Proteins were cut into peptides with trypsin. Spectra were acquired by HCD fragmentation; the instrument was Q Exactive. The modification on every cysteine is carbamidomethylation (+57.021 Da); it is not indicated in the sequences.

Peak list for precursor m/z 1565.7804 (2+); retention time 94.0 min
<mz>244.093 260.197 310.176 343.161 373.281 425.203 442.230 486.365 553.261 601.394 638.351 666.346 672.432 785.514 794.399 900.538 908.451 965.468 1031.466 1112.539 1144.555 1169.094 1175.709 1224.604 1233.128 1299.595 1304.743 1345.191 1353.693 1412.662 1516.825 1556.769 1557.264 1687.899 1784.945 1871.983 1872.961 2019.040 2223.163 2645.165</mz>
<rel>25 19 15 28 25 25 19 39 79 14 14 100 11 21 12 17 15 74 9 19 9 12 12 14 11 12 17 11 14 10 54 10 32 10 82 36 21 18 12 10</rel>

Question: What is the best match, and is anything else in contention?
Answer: [Gln->pyro-Glu]-QVVDQIQNGFFSPGNPDEFKDLADILLK
Confidence in the match: 0.90

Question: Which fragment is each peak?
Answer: 666.35: b6, 1784.95: y16, 553.26: b5, 965.47: b9, 1516.83: y13, 486.37: y4, 1871.98: y17, 1557.26: p-NH3++, 343.16: internal-VDQ, 373.28: y3, 425.20: b4, 244.09: internal-DQ, 785.51: y7, 260.20: y2, 1112.54: b10, 442.23: internal-VVDQ, 2019.04: y18, 900.54: y8, 1304.74: y11, 908.45: b8, 310.18: b3, 1224.60: y22-NH3++, 1353.69: y24++, 638.35: a6, 601.39: y5, 794.40: b7, 1169.09: y21++, 1175.71: y10, 672.43: y6, 1233.13: y22++, 1345.19: y24-NH3++, 1687.90: y15

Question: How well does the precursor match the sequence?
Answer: Calc. m/z 1565.7902, error -6.3 ppm.